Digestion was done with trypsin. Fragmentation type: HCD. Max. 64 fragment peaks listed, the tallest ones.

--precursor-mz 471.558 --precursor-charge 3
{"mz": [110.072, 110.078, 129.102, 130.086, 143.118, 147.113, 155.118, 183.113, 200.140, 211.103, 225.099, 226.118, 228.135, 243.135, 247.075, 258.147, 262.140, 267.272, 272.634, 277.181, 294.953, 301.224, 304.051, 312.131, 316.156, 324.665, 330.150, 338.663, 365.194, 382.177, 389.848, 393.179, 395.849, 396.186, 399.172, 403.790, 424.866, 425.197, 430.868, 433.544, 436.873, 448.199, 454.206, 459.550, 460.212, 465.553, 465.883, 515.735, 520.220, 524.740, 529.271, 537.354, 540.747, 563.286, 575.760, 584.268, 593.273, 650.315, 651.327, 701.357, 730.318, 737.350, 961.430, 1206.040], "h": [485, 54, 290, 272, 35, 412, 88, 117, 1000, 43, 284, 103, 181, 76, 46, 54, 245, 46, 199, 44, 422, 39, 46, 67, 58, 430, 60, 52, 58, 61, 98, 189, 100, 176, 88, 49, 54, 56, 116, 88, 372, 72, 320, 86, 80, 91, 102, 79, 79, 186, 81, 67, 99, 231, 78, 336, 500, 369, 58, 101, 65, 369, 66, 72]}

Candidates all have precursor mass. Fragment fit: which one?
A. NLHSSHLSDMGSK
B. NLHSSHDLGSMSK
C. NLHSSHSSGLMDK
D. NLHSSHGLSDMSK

The answer is C. Ion matches (b and y): 8 for A, 8 for B, 14 for C and 8 for D.

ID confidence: very strong
Peaks accounted for: [(110.072, "immonium H"), (129.102, "y1-18"), (130.086, "y1-17"), (147.113, "y1"), (200.140, "a2"), (225.099, "internal HS"), (228.135, "b2"), (247.075, "internal MD"), (258.147, "internal SGL"), (262.140, "y2"), (312.131, "internal HSS"), (330.150, "b6-17^2+"), (338.663, "b6^2+"), (365.194, "b3"), (382.177, "b7^2+"), (393.179, "y3"), (395.849, "y11^3+"), (433.544, "y12^3+"), (454.206, "b9^2+"), (465.553, "prec-18^3+"), (465.883, "prec-17^3+"), (515.735, "y10-18^2+"), (524.740, "y10^2+"), (563.286, "y5"), (584.268, "y11-18^2+"), (593.273, "y11^2+"), (650.315, "y6"), (737.350, "y7"), (961.430, "y9")]